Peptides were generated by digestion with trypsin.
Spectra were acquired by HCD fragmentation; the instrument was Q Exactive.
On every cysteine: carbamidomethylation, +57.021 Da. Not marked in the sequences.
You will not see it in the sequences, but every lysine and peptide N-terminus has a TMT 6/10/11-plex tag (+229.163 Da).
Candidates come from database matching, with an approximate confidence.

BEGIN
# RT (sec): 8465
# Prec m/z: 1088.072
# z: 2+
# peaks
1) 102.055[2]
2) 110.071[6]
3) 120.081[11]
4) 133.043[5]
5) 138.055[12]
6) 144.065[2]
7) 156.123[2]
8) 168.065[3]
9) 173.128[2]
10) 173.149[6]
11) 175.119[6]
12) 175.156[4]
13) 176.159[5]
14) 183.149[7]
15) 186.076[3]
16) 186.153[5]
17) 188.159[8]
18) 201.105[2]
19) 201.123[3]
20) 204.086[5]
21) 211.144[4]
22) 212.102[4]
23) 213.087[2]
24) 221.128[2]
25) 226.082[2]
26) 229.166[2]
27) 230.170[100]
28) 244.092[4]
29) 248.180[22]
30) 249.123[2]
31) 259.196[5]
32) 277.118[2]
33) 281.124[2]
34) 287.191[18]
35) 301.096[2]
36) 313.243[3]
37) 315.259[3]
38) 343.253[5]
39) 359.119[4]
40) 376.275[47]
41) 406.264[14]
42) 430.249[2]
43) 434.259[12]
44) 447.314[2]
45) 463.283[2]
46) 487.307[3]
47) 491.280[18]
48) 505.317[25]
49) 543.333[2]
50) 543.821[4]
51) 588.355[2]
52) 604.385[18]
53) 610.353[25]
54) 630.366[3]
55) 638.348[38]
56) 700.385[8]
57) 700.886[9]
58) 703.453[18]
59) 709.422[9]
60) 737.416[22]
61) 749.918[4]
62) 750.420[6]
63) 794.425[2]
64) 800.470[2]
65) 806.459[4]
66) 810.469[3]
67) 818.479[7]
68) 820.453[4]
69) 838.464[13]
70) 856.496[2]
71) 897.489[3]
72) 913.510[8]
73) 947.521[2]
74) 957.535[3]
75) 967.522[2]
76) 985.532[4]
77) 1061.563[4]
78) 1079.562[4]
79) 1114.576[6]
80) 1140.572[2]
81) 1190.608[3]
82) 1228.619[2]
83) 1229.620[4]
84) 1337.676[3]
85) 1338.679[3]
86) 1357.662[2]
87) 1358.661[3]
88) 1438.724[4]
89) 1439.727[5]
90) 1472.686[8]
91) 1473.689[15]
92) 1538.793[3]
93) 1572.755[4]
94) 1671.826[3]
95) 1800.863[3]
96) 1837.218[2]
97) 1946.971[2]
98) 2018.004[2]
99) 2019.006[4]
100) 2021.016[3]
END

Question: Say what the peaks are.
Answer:
  376.28 y(1)
  505.32 y(2)
  604.39 y(3)
  703.45 y(4)
  818.48 y(5)
  947.52 y(6)
  1061.56 y(7)
  1190.61 y(8)
  1337.68 y(9)
  1438.72 y(10)
  287.19 b(1)
  434.26 b(2)
  491.28 b(3)
  638.35 b(4)
  737.42 b(5)
  838.46 b(6)
  985.53 b(7)
  1114.58 b(8)
  1228.62 b(9)
  1357.66 b(10)
  1472.69 b(11)
  487.31 y(2)-H2O
  800.47 y(5)-H2O
  820.45 b(6)-H2O
  967.52 b(7)-H2O
  259.20 a(1)
  406.26 a(2)
  463.28 a(3)
  610.35 a(4)
  709.42 a(5)
  810.47 a(6)
  957.54 a(7)
  1079.56 precursor-NH3 2+
  173.13 int VT-CO
  201.12 int VT
  221.13 int TF-CO
  226.08 int EN-H2O
  244.09 int EN
  249.12 int TF
  277.12 int FE
  359.12 int NED
  102.06 imm. E
  120.08 imm. F
  230.17 whole tag
  1338.68 y(9) iso1
  1439.73 y(10) iso1

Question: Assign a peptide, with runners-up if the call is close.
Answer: GFGFVTFENEDVVEK
How sure: 0.99

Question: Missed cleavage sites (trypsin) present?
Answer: It has none.